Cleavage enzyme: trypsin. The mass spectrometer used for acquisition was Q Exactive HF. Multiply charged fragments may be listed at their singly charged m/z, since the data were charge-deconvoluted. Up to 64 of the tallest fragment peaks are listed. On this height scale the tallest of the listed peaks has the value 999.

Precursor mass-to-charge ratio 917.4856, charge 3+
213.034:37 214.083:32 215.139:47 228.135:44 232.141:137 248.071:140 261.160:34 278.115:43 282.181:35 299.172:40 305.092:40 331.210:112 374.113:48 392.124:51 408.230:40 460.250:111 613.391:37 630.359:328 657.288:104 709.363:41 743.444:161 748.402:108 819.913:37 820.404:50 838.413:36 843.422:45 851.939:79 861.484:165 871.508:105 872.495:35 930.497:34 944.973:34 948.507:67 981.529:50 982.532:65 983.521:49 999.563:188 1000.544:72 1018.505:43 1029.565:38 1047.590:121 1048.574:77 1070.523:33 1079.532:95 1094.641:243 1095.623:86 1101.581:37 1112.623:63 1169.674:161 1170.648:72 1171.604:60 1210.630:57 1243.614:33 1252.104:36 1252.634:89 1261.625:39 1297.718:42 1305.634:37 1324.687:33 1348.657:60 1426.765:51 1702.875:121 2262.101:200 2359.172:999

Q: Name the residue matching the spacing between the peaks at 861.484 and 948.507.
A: The interval measures 87.023 and matches serine (S), residue mass 87.032.

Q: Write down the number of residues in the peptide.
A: Number of residues: 25.

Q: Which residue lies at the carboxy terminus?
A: R (arginine).

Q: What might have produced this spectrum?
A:
#1 KGSQSFLLSVYNEQGIQQLGLEVGR (0.99)

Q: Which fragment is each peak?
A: y(6) (630.359), y(10)-H2O (1094.641), y(9) (999.563), b(8) (861.484), y(11) (1169.674), y(7) (743.444), y(2) (232.141), b(10) (1047.590), y(3) (331.210), y(4) (460.250), b(7) (748.402), y(8) (871.508), y(10)-NH3 (1095.623), b(9) (948.507), y(9)-NH3 (982.532), y(10) (1112.623), b(11) (1210.630), y(13) (1426.765), y(15)-H2O²⁺ (843.422), internal YN (278.115), y(12) (1297.718), internal QGI (299.172), b(10)-H2O (1029.565), b(15)²⁺ (819.913), internal FL (261.160), b(9)-H2O (930.497), b(12) (1324.687)

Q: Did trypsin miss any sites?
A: The sequence shows 1: after K1.

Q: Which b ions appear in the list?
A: b7, b8, b9, b10, b11, b12 and b15.

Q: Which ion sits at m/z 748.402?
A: The ion b(7) accounts for m/z 748.402: the first 7 residues (KGSQSFL), charge 1+.

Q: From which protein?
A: Collagen alpha-1(V) chain isoform X2 (col5a1, A0AC58ICA1), residues 108 to 132.